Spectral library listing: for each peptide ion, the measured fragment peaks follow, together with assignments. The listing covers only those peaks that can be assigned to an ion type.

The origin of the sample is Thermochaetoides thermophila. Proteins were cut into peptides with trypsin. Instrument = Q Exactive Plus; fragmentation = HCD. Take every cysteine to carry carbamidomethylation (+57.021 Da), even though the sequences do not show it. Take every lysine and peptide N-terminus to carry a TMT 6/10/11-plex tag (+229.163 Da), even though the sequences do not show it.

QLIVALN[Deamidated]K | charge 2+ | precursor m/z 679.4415
230.169 [517][intact tag] 330.232 [123][a1] 358.228 [479][b1] 376.274 [1000][y1]
443.317 [81][a2] 471.311 [543][b2] 491.301 [448][y2] 556.400 [66][a3]
584.396 [644][b3] 604.385 [259][y3] 655.470 [38][a4] 670.439 [75][precursor-H2O++]
670.934 [122][precursor-NH3++] 675.423 [392][y4] 683.463 [467][b4] 754.501 [416][b5]
774.491 [451][y5] 867.585 [225][b6] 887.576 [251][y6] 982.611 [390][b7]
1000.659 [237][y7]
Confidence: 99%

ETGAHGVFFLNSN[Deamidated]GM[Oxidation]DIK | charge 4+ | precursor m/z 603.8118
110.071 [97][Imm-H] 120.081 [141][Imm-F] 230.170 [125][intact tag] 263.069 [35][internal M[Oxidation]D]
295.143 [37][internal FF] 320.090 [48][internal N[Deamidated]GM[Oxidation]] 344.215 [36][y4-CH4SO++] 363.192 [137][b5++]
376.218 [38][y4++] 376.275 [1000][y1] 391.703 [512][b6++] 441.237 [404][b7++]
489.359 [387][y2] 505.758 [32][y7++] 514.771 [625][b8++] 579.299 [66][b9-H2O++]
586.377 [32][y3-H2O] 644.848 [169][b10++] 687.425 [51][y4-CH4SO] 697.382 [30][a5]
701.871 [138][b11++] 725.378 [96][b5] 736.381 [40][b12-H2O++] 744.446 [56][y5-CH4SO]
745.385 [54][b12++] 751.424 [50][y4] 782.398 [59][b6] 808.445 [48][y5]
822.404 [30][b14-H2O++] 822.901 [57][b14-NH3++] 831.410 [37][b14++] 859.472 [35][y6-CH4SO]
881.468 [98][b7] 1028.535 [66][b8] 1175.604 [33][b9]
Confidence: 98%

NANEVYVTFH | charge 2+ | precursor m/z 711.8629
110.071 [285][Imm-H] 120.081 [168][Imm-F] 136.075 [232][Imm-Y] 156.076 [1000][y1]
230.170 [191][intact tag] 285.134 [88][y2-H2O] 303.144 [290][y2] 344.212 [63][b1]
404.192 [135][y3] 415.250 [59][b2] 503.260 [35][y4] 529.292 [88][b3]
630.341 [82][a4] 658.335 [616][b4] 666.322 [27][y5] 729.409 [101][a5]
757.404 [921][b5] 892.467 [153][a6] 903.444 [28][b6-NH3] 920.467 [738][b6]
991.537 [80][a7] 1019.535 [312][b7] 1092.583 [49][a8] 1102.573 [194][b8-H2O]
1120.583 [186][b8] 1239.656 [28][a9] 1249.643 [54][b9-H2O] 1267.661 [135][b9]
Confidence: 99%

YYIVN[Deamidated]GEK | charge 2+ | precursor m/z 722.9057
136.076 [95][Imm-Y] 230.170 [1000][intact tag] 365.237 [131][a1] 376.275 [407][y1]
393.233 [267][b1] 491.251 [40][internal YIVN[Deamidated]] 505.319 [55][y2] 528.299 [90][a2]
556.296 [361][b2] 562.339 [837][y3] 641.386 [68][a3] 669.381 [384][b3]
677.366 [421][y4] 713.908 [39][precursor-H2O++] 714.413 [49][precursor-H2O++ 13C] 768.449 [229][b4]
776.435 [244][y5] 883.475 [445][b5] 889.519 [103][y6] 940.492 [49][b6]
1052.582 [208][y7] 1069.546 [64][b7]
Confidence: 99%

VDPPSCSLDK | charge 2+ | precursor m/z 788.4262
230.169 [297][intact tag] 301.243 [71][a1] 329.237 [120][b1] 376.274 [257][y1]
444.264 [1000][b2] 491.299 [50][y2] 518.272 [14][y7++] 541.316 [22][b3]
566.796 [103][y8++] 604.385 [24][y3] 691.417 [34][y4] 725.399 [11][b5]
779.419 [33][precursor-H2O++] 851.447 [30][y5] 938.478 [58][y6] 972.464 [11][b7]
1017.527 [12][y7-H2O] 1035.532 [99][y7] 1114.569 [41][y8-H2O] 1132.584 [800][y8]
1200.568 [58][b9] 1247.610 [66][y9]
Confidence: 99%